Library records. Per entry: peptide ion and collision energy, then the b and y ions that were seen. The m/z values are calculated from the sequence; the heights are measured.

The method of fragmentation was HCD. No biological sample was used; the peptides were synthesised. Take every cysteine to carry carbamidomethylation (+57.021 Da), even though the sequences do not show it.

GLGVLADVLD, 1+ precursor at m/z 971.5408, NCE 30
moz=171.11; relInt=12; ann=b2+
moz=228.13; relInt=37; ann=b3+
moz=247.13; relInt=18; ann=y2+
moz=327.20; relInt=100; ann=b4+
moz=440.29; relInt=45; ann=b5+
moz=511.32; relInt=26; ann=b6+
moz=626.35; relInt=79; ann=b7+
moz=645.35; relInt=6; ann=y6+
moz=725.42; relInt=36; ann=b8+
moz=838.50; relInt=8; ann=b9+

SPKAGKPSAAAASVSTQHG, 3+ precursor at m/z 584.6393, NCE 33
moz=157.10; relInt=50; ann=b3++
moz=185.09; relInt=36; ann=b2+
moz=213.10; relInt=100; ann=y2+
moz=313.19; relInt=18; ann=b3+
moz=333.70; relInt=14; ann=b7++
moz=341.16; relInt=11; ann=y3+
moz=377.22; relInt=6; ann=b8++
moz=384.22; relInt=22; ann=b4+
moz=412.73; relInt=20; ann=b9++
moz=441.25; relInt=12; ann=b5+
moz=442.20; relInt=17; ann=y4+
moz=448.25; relInt=26; ann=b10++
moz=483.77; relInt=34; ann=b11++
moz=519.29; relInt=23; ann=b12++
moz=529.24; relInt=68; ann=y5+
moz=562.81; relInt=19; ann=b13++
moz=569.34; relInt=22; ann=b6+
moz=592.29; relInt=11; ann=y13++
moz=628.30; relInt=36; ann=y6+
moz=655.86; relInt=7; ann=b15++
moz=715.34; relInt=68; ann=y7+
moz=720.37; relInt=13; ann=y16++
moz=784.41; relInt=21; ann=y17++
moz=786.37; relInt=54; ann=y8+
moz=824.46; relInt=7; ann=b9+
moz=857.41; relInt=35; ann=y9+
moz=928.45; relInt=18; ann=y10+
moz=999.49; relInt=8; ann=y11+
moz=1086.52; relInt=8; ann=y12+
moz=1183.57; relInt=15; ann=y13+

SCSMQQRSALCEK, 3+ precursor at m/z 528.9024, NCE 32
moz=147.11; relInt=6; ann=y1+
moz=248.07; relInt=14; ann=b2+
moz=276.16; relInt=4; ann=y2+
moz=335.10; relInt=2; ann=b3+
moz=432.22; relInt=2; ann=y7++
moz=436.19; relInt=7; ann=y3+
moz=496.25; relInt=6; ann=y8++
moz=549.27; relInt=3; ann=y4+
moz=560.28; relInt=14; ann=y9++
moz=620.31; relInt=1; ann=y5+
moz=625.80; relInt=20; ann=y10++
moz=669.32; relInt=100; ann=y11++
moz=707.34; relInt=3; ann=y6+
moz=749.33; relInt=8; ann=y12++
moz=991.50; relInt=1; ann=y8+

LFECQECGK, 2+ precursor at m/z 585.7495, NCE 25
moz=147.11; relInt=2; ann=y1+
moz=204.13; relInt=7; ann=y2+
moz=261.16; relInt=39; ann=b2+
moz=364.16; relInt=11; ann=y3+
moz=390.20; relInt=8; ann=b3+
moz=391.15; relInt=3; ann=y6++
moz=455.67; relInt=11; ann=y7++
moz=493.21; relInt=9; ann=y4+
moz=529.21; relInt=31; ann=y8++
moz=550.23; relInt=2; ann=b4+
moz=621.27; relInt=12; ann=y5+
moz=678.29; relInt=1; ann=b5+
moz=781.30; relInt=37; ann=y6+
moz=807.33; relInt=2; ann=b6+
moz=910.34; relInt=100; ann=y7+
moz=967.36; relInt=2; ann=b7+
moz=1057.41; relInt=20; ann=y8+

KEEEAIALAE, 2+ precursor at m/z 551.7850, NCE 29
moz=148.06; relInt=75; ann=y1+
moz=219.10; relInt=100; ann=y2+
moz=258.14; relInt=2; ann=b2+
moz=332.18; relInt=8; ann=y3+
moz=350.68; relInt=6; ann=b6++
moz=386.20; relInt=25; ann=b7++
moz=387.19; relInt=2; ann=b3+
moz=403.22; relInt=5; ann=y4+
moz=442.74; relInt=6; ann=b8++
moz=516.23; relInt=3; ann=b4+
moz=587.27; relInt=12; ann=b5+
moz=700.35; relInt=31; ann=b6+
moz=771.39; relInt=85; ann=b7+
moz=884.47; relInt=53; ann=b8+
moz=955.51; relInt=15; ann=b9+